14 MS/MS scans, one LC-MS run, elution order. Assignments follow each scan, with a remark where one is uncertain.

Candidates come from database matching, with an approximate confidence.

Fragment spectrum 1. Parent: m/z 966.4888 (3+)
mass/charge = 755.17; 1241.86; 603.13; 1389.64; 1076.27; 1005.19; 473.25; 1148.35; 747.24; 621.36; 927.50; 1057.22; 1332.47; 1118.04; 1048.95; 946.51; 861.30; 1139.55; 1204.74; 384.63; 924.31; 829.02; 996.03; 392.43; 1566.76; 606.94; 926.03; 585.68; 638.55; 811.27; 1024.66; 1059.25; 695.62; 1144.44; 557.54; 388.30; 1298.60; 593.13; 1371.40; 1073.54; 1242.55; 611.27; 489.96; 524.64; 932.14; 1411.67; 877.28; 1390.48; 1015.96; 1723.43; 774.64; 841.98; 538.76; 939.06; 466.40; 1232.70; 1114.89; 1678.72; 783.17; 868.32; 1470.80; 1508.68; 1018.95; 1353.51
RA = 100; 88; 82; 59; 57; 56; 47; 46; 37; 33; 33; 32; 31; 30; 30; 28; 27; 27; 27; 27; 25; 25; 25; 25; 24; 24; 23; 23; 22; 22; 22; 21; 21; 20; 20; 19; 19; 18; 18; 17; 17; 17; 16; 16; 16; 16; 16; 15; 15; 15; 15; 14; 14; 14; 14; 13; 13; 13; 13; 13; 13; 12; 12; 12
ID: (+229.16)-GEP(+15.99)GPQGHAGAQGPP(+15.99)GPP(+15.99)GINGSP(+15.99)GGK(+229.16) [moderate, 70%]
Fragment matches: 489.96 (y3), 603.13 (y4), 747.24 (y6), 861.30 (y7), 1144.44 (y10), 621.36 (y11++), 1298.60 (y12), 1411.67 (y13), 1508.68 (y14), 755.17 (y14++), 1015.96 (y20++), 1241.86 (y25++), 811.27 (b6), 868.32 (b7), 1005.19 (b8), 538.76 (b9++), 1332.47 (b12), 1389.64 (b13), 695.62 (b13++), 829.02 (b16++), 877.28 (b17++), 1018.95 (b20++), 1148.35 (b23++), 1204.74 (b24++), 1059.25 (b9-NH3), 1371.40 (b13-H2O), 783.17 (y15++ or a6), 1076.27 (b9 or b21++), 1390.48 (b13 M+1)

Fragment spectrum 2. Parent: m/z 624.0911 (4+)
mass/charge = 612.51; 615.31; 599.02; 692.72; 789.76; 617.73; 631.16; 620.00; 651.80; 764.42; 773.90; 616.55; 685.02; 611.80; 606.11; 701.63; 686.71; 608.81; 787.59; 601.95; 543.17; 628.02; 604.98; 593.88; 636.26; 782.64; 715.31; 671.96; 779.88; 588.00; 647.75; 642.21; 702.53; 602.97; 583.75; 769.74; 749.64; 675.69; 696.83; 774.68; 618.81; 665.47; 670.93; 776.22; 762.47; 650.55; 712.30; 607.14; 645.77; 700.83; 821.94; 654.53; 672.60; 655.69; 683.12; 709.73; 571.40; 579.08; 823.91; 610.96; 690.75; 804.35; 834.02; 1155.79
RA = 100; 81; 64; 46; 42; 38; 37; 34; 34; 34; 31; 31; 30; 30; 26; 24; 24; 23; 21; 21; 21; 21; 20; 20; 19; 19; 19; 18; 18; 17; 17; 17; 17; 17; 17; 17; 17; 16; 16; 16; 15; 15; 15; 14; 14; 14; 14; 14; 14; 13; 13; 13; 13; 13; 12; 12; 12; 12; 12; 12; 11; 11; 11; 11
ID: no peptide assigned

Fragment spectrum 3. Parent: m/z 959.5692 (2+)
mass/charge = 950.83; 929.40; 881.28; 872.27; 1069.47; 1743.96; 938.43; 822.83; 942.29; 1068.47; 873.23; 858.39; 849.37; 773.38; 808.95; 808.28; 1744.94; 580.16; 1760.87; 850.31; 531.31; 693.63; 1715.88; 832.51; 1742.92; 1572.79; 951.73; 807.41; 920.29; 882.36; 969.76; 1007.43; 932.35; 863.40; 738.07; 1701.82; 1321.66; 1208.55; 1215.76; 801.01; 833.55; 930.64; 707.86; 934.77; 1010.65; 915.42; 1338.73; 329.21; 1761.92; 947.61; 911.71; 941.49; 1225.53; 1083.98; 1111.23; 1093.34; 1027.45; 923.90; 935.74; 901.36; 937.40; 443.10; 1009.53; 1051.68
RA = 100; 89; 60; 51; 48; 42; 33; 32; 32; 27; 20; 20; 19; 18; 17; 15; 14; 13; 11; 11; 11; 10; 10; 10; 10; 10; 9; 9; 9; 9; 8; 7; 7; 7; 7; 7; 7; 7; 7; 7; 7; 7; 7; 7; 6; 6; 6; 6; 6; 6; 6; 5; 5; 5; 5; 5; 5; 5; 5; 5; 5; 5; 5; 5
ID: (+229.16)-VGGHLRPGIVQ(+0.98)SGGVVR [high, 85%]; (+229.16)-VGGHLRPGIVQSGGVVR with an M+1 precursor [very low, 5%]
Deamidation and a 13C precursor both add about 1 Da.
Fragment matches under the best match: 915.42 (y9), 1069.47 (y11), 1225.53 (y12), 1338.73 (y13), 329.21 (b1), 443.10 (b3), 580.16 (b4), 849.37 (b6), 1215.76 (b10), 773.38 (b14++), 822.83 (b15++), 1743.96 (b16), 872.27 (b16++), 1208.55 (y12-NH3), 1321.66 (y13-NH3), 1572.79 (y16-NH3), 832.51 (b6-NH3), 929.40 (b7-NH3), 1715.88 (a16), 950.83 (precursor-H2O++), 833.55 (b6-NH3 M+1), 850.31 (b6 M+1), 1744.94 (b16 M+1)

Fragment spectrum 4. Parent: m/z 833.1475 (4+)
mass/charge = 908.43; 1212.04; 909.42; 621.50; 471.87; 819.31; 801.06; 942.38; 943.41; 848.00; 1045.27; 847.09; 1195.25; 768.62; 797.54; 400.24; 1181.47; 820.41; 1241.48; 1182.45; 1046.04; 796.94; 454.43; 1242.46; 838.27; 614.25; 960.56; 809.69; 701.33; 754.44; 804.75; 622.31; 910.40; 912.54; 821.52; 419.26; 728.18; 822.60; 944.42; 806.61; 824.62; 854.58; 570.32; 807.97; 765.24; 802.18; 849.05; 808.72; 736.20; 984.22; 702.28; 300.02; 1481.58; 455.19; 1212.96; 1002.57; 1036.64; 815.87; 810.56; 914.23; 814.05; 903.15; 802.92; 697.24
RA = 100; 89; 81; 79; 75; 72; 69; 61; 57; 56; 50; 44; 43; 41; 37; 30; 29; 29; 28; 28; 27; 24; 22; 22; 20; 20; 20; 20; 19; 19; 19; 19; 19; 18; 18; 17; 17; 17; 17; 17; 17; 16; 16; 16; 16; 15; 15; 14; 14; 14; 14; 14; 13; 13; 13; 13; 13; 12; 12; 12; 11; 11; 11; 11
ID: (+229.16)-GLP(+15.99)GPP(+15.99)GAPGP(+15.99)QGFQGP(+15.99)PGEP(+15.99)GEP(+15.99)GASGPMGPR [very low, 30%]
Fragment matches: 614.25 (y6), 701.33 (y7), 942.38 (y10), 471.87 (y10++), 1241.48 (y13), 621.50 (y13++), 819.31 (y17++), 848.00 (y18++), 1212.04 (y25++), 400.24 (b2), 570.32 (b4), 908.43 (b8), 847.09 (b16++), 1045.27 (b20++), 1242.46 (y13 M+1)

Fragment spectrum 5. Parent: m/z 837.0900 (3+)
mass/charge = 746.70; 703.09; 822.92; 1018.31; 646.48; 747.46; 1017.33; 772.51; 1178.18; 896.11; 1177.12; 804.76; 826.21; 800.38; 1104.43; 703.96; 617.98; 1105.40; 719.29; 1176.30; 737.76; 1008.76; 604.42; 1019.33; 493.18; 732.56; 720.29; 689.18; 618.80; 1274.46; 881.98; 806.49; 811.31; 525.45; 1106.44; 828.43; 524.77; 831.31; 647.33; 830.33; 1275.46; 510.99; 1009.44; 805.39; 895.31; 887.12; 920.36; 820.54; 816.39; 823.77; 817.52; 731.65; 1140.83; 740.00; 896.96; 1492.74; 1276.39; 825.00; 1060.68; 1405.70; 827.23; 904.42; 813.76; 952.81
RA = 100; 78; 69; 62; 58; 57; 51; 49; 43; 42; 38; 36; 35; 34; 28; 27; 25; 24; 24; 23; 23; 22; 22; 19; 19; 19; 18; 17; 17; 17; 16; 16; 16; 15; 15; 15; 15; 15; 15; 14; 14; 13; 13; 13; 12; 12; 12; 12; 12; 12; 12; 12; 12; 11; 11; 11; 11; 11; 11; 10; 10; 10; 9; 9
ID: (+229.16)-C(+57.02)K(+229.16)PGFWGLSPSNPEGC(+57.02)TR with an M+1 precursor [low, 60%]; (+229.16)-C(+57.02)K(+229.16)PGFWGLSPSN(+0.98)PEGC(+57.02)TR [very low, 20%]
Deamidation and a 13C precursor both add about 1 Da.
Fragment matches under the best match: 493.18 (y4), 719.29 (y6), 920.36 (y8), 1017.33 (y9), 1104.43 (y10), 1274.46 (y12), 804.76 (y14++), 524.77 (b5++), 617.98 (b6++), 646.48 (b7++), 703.09 (b8++), 746.70 (b9++), 895.31 (b12++), 1008.76 (b14++), 816.39 (a3 or y7-NH3), 1105.40 (y10 M+1), 1275.46 (y12 M+1)

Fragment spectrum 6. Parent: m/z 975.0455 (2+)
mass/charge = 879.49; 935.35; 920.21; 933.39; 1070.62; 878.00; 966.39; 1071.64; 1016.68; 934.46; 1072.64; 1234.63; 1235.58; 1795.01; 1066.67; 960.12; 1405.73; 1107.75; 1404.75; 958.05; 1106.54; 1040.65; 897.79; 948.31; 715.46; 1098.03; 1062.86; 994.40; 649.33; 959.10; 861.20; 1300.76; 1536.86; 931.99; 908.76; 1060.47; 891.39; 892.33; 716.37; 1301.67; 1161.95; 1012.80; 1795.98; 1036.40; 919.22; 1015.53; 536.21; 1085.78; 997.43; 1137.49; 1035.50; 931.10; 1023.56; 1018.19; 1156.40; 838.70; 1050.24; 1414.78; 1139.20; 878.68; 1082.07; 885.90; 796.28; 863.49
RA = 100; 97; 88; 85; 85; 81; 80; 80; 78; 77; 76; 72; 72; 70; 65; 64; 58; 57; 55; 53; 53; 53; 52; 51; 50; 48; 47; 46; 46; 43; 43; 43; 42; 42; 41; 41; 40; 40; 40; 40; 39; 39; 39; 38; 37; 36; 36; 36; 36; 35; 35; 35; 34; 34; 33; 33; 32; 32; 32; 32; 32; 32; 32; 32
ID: (+229.16)-ALMGLYHGQ(+0.98)VLC(+57.02)K(+229.16) [high, 90%]
Fragment matches: 649.33 (y3), 1071.64 (y7), 1234.63 (y8), 1404.75 (y10), 715.46 (b5), 1015.53 (b7), 1300.76 (b10), 536.21 (y2 or y7++), 966.39 (precursor-H2O++), 1301.67 (b10 M+1), 1405.73 (y10 M+1)

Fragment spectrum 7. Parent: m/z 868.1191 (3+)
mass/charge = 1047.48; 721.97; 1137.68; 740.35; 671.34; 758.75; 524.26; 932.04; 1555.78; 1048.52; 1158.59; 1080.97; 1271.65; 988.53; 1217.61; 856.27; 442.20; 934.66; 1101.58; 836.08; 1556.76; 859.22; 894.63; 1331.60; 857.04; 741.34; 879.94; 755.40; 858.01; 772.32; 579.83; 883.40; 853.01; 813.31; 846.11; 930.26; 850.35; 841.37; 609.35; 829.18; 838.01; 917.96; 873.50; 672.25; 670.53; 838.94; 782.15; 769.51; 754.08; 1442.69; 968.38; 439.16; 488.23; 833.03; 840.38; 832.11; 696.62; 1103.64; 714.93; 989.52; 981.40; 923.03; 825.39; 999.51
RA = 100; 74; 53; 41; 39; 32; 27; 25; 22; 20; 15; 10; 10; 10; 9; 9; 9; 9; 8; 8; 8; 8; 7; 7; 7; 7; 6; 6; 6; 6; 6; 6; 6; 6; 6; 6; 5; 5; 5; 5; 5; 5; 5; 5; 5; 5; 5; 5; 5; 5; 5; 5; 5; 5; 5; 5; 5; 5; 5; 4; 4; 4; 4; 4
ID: (+229.16)-GPMGVP(+15.99)GFLGINGIP(+15.99)GHP(+15.99)GQP(+15.99)GPR [moderate, 70%]
Fragment matches: 442.20 (y4), 740.35 (y7), 1047.48 (y10), 524.26 (y10++), 1217.61 (y12), 1331.60 (y13), 671.34 (b5), 841.37 (b7), 1101.58 (b9), 1271.65 (b11), 1442.69 (b13), 721.97 (b13++), 1555.78 (b14), 932.04 (b17++), 1080.97 (b20++), 1137.68 (b21++), 769.51 (b14-H2O++), 988.53 (b8 or b18++), 1158.59 (b10 or y23++), 672.25 (b5 M+1), 741.34 (y7 M+1), 1048.52 (y10 M+1), 1556.76 (b14 M+1)

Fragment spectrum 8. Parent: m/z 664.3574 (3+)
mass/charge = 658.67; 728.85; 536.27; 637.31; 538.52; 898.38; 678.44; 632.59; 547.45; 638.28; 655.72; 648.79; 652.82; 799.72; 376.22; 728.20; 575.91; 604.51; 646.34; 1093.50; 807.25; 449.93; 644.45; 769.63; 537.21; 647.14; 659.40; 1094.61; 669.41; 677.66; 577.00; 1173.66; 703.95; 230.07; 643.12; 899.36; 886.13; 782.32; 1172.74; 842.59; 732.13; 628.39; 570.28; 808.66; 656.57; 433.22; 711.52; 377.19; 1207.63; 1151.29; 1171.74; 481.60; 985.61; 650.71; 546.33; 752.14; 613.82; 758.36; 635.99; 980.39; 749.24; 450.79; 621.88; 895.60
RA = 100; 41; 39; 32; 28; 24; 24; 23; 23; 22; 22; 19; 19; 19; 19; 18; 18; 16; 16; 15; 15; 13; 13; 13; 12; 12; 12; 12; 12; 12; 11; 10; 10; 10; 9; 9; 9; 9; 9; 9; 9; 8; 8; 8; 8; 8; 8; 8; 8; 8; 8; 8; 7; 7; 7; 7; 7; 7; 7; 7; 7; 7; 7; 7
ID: HRVMEVMPLMYDLK(+229.16) [low, 45%]
Fragment matches: 376.22 (y1), 898.38 (y5), 449.93 (y5++), 980.39 (b8), 1093.50 (b9), 547.45 (b9++), 808.66 (b13++), 433.22 (b7-H2O++), 481.60 (b8-H2O++), 1207.63 (b10-NH3), 604.51 (y3 or b10-NH3++), 658.67 (precursor-H2O+++), 899.36 (y5 M+1), 1094.61 (b9 M+1)

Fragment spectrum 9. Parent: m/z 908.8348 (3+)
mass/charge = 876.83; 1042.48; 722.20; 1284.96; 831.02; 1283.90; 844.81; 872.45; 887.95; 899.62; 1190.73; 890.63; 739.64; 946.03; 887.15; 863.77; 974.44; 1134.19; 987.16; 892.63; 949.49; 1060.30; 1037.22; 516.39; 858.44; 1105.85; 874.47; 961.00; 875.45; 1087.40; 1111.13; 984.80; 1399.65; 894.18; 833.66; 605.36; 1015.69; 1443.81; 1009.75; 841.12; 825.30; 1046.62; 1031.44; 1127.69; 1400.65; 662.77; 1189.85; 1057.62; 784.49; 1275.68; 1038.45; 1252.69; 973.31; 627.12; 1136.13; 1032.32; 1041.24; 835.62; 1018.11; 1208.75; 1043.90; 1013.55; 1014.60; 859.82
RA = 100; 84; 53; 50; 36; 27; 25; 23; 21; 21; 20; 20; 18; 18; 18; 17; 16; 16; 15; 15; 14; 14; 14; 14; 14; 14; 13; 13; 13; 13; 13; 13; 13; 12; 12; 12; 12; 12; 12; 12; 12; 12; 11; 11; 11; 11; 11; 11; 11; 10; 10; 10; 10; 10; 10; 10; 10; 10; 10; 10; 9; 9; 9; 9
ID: (+229.16)-DLFIATYQAFPPVPNPPRPPTR with an M+1 precursor [low, 60%]
Fragment matches: 1031.44 (y9), 516.39 (y9++), 662.77 (y12++), 1060.30 (y19++), 605.36 (b3), 890.63 (b6), 1252.69 (b9), 1399.65 (b10), 1127.69 (b18++), 1013.55 (y9-H2O), 872.45 (b6-H2O), 1400.65 (b10 M+1)

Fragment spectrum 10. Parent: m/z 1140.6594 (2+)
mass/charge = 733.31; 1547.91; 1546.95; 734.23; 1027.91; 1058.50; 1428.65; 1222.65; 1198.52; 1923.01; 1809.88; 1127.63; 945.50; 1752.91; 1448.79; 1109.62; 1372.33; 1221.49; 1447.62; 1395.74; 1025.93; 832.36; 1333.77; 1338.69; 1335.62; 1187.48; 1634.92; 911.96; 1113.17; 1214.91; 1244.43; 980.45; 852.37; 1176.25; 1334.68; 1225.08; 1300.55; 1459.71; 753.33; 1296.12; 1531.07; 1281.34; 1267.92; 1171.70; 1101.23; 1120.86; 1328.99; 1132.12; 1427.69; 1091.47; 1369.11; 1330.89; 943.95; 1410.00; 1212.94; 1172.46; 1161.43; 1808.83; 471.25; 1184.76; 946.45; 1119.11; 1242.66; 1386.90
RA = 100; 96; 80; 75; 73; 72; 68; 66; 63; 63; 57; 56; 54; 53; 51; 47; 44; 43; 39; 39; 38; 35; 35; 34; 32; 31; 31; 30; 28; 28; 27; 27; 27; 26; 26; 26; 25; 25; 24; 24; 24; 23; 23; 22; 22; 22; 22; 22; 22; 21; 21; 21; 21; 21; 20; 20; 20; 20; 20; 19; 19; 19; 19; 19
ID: (+229.16)-QLGPQVQQ(+0.98)IILVSPMGVSR [very high, 98%]
Fragment matches: 733.31 (y7), 832.36 (y8), 945.50 (y9), 1058.50 (y10), 1171.70 (y11), 1300.55 (y12), 1428.65 (y13), 1752.91 (y16), 1809.88 (y17), 1923.01 (y18), 471.25 (b2), 753.33 (b5), 852.37 (b6), 980.45 (b7), 1109.62 (b8), 1222.65 (b9), 1335.62 (b10), 1448.79 (b11), 1547.91 (b12), 1634.92 (b13), 1091.47 (b8-H2O), 946.45 (y9 M+1)

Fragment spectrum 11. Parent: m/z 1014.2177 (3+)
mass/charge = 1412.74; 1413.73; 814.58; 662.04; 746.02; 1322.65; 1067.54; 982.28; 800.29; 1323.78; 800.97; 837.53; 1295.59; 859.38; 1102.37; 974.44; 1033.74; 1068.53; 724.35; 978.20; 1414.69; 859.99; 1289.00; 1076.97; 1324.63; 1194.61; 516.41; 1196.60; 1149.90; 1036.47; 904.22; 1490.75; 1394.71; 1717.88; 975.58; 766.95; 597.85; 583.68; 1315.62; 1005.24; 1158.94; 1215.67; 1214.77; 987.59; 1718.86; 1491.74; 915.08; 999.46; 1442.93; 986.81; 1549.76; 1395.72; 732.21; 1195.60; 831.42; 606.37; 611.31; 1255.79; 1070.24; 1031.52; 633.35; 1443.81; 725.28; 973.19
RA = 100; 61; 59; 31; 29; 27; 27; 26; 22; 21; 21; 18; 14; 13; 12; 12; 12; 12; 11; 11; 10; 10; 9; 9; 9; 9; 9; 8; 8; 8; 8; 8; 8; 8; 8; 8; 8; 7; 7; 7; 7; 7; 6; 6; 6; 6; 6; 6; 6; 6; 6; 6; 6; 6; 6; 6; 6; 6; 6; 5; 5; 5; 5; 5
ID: (+229.16)-YAFLLHGYQPAHPTFPVEVLINAGR with an M+1 precursor [high, 85%]
Fragment matches: 1067.54 (y10), 1214.77 (y11), 1412.74 (y13), 1549.76 (y14), 1717.88 (y16), 859.38 (y16++), 1005.24 (y18++), 1033.74 (y19++), 1102.37 (y20++), 1289.00 (y23++), 611.31 (b3), 724.35 (b4), 837.53 (b5), 974.44 (b6), 1031.52 (b7), 516.41 (b7++), 1194.61 (b8), 597.85 (b8++), 1322.65 (b9), 662.04 (b9++), 1490.75 (b11), 746.02 (b11++), 814.58 (b12++), 1255.79 (b20++), 1196.60 (y11-H2O), 1394.71 (y13-H2O), 978.20 (b15-H2O++), 1149.90 (b18++ or y21-H2O++), 725.28 (b4 M+1), 975.58 (b6 M+1), 1068.53 (y10 M+1), 1195.60 (b8 M+1), 1323.78 (b9 M+1), 1413.73 (y13 M+1), 1491.74 (b11 M+1), 1718.86 (y16 M+1)

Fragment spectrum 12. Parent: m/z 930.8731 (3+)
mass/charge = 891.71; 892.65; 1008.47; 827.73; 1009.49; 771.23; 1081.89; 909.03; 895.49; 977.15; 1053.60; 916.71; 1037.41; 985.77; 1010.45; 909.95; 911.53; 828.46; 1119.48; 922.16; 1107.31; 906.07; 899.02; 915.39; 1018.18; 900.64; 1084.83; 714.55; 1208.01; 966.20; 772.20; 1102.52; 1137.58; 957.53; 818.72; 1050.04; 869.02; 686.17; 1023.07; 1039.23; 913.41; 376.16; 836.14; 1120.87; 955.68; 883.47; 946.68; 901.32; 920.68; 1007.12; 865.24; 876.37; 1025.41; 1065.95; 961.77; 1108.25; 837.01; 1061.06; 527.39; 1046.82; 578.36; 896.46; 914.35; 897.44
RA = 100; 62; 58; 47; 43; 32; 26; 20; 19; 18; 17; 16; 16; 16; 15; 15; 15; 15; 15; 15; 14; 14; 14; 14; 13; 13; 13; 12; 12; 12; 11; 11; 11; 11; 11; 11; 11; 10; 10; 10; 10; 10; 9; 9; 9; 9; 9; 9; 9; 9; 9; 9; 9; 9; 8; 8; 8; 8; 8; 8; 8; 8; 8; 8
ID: (+229.16)-K(+229.16)GPNVVGPYGLLQPFADAMK(+229.16) with an M+1 precursor [moderate, 75%]; (+229.16)-K(+229.16)GPNVVGPYGLLQ(+0.98)PFADAMK(+229.16) [very low, 10%]
Deamidation and a 13C precursor both add about 1 Da.
Fragment matches under the best match: 376.16 (y1), 578.36 (y3), 911.53 (y6), 1008.47 (y7), 869.02 (y14++), 1053.60 (b6), 527.39 (b6++), 714.55 (b10++), 771.23 (b11++), 827.73 (b12++), 891.71 (b13++), 1119.48 (y8-NH3), 1009.49 (y7 M+1)

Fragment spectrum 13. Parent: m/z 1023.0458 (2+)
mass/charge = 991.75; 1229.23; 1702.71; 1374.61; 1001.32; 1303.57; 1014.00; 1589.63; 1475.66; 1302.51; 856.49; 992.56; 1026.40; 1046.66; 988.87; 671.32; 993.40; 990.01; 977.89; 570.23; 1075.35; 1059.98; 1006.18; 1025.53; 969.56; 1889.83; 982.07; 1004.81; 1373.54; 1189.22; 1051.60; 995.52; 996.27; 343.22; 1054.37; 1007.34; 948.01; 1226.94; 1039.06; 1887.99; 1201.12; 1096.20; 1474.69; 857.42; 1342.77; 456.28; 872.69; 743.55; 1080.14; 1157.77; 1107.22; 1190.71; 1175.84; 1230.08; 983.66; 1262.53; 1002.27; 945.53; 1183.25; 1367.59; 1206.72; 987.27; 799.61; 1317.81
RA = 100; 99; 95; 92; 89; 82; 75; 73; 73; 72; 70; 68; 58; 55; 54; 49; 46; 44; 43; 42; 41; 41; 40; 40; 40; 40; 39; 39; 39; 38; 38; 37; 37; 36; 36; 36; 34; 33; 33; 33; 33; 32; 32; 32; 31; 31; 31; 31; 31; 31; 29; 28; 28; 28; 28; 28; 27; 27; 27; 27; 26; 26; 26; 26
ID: unknown

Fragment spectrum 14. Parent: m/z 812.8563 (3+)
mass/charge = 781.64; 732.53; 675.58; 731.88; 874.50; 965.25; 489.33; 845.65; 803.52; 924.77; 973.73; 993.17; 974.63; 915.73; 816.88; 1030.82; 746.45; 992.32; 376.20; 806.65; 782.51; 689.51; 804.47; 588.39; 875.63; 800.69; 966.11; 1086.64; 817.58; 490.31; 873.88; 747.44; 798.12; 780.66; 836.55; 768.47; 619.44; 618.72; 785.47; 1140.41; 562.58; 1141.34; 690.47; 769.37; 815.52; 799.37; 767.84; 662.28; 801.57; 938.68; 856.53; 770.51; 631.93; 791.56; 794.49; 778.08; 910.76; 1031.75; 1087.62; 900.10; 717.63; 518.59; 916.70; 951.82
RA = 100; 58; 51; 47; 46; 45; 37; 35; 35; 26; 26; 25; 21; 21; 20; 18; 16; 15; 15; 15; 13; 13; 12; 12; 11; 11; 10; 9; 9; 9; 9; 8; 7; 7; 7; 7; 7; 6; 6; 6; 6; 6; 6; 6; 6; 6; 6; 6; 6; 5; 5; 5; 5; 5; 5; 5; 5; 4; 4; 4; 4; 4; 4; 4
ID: (+229.16)-DLK(+229.16)PPNLLLVAGGTVLK(+229.16) with an M+1 precursor [high, 85%]
Fragment matches: 376.20 (y1), 489.33 (y2), 588.39 (y3), 689.51 (y4), 746.45 (y5), 803.52 (y6), 874.50 (y7), 973.73 (y8), 1086.64 (y9), 815.52 (b3), 675.58 (b8++), 731.88 (b9++), 781.64 (b10++), 816.88 (b11++), 845.65 (b12++), 873.88 (b13++), 924.77 (b14++), 1030.82 (b16++), 785.47 (y6-H2O), 856.53 (y7-H2O), 836.55 (b12-H2O++), 915.73 (b14-H2O++), 965.25 (b15-H2O++), 806.65 (precursor-H2O+++), 490.31 (y2 M+1), 690.47 (y4 M+1), 747.44 (y5 M+1), 804.47 (y6 M+1), 875.63 (y7 M+1), 1087.62 (y9 M+1)

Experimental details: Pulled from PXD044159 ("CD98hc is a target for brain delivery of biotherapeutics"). Organism(s): Homo sapiens. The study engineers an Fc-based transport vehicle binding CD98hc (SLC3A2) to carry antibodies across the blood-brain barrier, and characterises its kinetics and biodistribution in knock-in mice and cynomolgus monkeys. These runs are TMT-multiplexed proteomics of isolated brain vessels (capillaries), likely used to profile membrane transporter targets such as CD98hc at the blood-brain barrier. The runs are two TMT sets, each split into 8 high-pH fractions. Digestion protease: trypsin. Acquisition details: instrument Orbitrap Fusion, fragmentation CID. The fragment scans are low resolution (about ±0.5 m/z).